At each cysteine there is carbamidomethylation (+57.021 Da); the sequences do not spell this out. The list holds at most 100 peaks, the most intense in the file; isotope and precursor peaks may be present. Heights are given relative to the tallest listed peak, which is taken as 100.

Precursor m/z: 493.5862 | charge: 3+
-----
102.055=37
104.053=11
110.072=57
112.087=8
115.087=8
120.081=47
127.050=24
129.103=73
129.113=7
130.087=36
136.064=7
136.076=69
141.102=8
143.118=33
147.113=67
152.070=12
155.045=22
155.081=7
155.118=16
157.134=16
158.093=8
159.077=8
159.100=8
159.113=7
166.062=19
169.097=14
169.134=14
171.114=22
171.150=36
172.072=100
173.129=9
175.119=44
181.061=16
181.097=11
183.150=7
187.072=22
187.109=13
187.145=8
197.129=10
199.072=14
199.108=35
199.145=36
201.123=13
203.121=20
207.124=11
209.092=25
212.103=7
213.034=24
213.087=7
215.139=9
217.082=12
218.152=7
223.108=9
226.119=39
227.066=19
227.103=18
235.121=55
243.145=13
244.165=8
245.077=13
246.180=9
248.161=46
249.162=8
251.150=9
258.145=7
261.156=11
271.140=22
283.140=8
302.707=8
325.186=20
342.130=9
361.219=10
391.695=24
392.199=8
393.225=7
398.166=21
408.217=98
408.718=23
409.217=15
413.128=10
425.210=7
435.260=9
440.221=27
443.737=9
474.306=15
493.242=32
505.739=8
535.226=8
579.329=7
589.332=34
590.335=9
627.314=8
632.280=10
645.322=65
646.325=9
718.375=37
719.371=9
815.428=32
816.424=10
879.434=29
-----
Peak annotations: y(1) 147.113; y(2) 248.161; y(6) 645.322; y(7)^2 391.695; y(8) 879.434; y(8)^2 440.221; y(9)^2 505.739; b(2) 172.072; b(3) 271.140; y(1)-18 129.103; y(1)-17 130.087; y(6)-18 627.314; b(2)-17 155.045; a(3) 243.145; PNA internal 283.140; PNAD internal 398.166; PHPNAD internal 632.280; imm(M) 104.053; imm(H) 110.072; y(2) M+1 249.162; y(7)^2 M+1 392.199; y(6) M+1 646.325
Top candidate: GNVVVMPHPNADTK
Estimated confidence: very strong, 99%
Competing matches: none
Mods: none; Elemental formula: C63H103N19O20S; Calculated monoisotopic mass: 1477.7347 Da; Precursor error: +1.4 ppm; Matched intensity: 32%; Taxon: Caenorhabditis elegans; Observed mass: 1477.737 Da

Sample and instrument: Species listed for the study: Caenorhabditis elegans and Homo sapiens. Digestion: trypsin. Spectra were recorded on Q Exactive HF using HCD fragmentation.